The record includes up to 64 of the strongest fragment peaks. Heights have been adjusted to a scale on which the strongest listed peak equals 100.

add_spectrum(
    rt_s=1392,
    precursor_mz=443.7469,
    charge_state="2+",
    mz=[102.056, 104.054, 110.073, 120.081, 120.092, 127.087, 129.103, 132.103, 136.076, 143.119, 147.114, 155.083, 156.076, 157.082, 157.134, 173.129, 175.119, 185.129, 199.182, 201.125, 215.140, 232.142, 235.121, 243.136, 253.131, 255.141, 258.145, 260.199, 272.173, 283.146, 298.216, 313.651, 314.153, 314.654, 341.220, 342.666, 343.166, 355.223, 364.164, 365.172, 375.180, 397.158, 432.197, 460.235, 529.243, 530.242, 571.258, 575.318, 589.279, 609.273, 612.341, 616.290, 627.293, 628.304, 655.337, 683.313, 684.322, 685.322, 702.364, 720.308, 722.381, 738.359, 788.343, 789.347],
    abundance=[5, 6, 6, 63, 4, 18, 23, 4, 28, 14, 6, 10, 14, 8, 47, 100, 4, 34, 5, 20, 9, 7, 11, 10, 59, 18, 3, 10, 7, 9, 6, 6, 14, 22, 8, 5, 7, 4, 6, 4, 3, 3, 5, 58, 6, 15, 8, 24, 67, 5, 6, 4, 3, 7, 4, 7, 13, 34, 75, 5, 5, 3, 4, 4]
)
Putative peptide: ALLEGMPR
Est. probability: 98%
Mods: none
Elemental formula: C38H67N11O11S
Monoisotopic mass: 885.4742 Da
Matched intensity: 31%
Observed mass: 885.479 Da
Annotated peaks: 702.36: y6+; 589.28: y5+; 460.24: y4+; 157.13: a2+; 185.13: b2+; 272.17: y2+; 104.05: immonium M; 298.22: b3+; 102.06: immonium E; 175.12: y1+

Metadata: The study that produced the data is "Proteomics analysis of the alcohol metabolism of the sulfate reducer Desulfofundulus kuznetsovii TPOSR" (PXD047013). Species of origin: Desulfofundulus sp. TPOSR. Sample details: strain: TPOSR (DSM 110707); genome: GCF_011393055.1; material: cells; treatment: methanol (20 mM) as electron donor; time: mid-exponential phase. The proteins had been digested by trypsin. Instrument used: Orbitrap Exploris 480. Fragmentation used: HCD.